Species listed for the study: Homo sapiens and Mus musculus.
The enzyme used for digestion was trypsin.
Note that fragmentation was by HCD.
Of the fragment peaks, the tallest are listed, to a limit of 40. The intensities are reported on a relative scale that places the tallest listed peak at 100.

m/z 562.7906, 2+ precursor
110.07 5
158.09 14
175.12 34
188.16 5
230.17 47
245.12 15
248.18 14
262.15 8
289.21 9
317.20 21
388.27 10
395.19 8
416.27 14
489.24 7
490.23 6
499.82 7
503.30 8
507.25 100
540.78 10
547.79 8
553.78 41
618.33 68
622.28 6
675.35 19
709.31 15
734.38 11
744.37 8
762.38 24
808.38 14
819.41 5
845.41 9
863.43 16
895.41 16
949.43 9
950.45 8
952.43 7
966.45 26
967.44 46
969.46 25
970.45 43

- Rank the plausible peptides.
  - [TMT6plex]-SVSDGSTSR [almost certain]

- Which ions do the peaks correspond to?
  y1-NH3 at 158.09, y1 at 175.12, intact tag at 230.17, y2-NH3 at 245.12, y2 at 262.15, a1 at 289.21, b1 at 317.20, a2 at 388.27, b2 at 416.27, y5-H2O at 489.24, y5-NH3 at 490.23, b3 at 503.30, y5 at 507.25, parent-H2O++ at 553.78, b4 at 618.33, y6 at 622.28, b5 at 675.35, y7 at 709.31, a6 at 734.38, b6-H2O at 744.37, b6 at 762.38, y8 at 808.38, b7-H2O at 845.41, b7 at 863.43

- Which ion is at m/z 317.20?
  Ion: b1. m/z: 317.20. Corresponds to the first residue (S), charge 1+.

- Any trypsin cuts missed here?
  Count: 0.

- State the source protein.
  Chromodomain-helicase-DNA-binding protein 4 (CHD4, Q14839, Homo sapiens), residues 330 to 338; the same sequence is also encoded elsewhere (other genes: 1).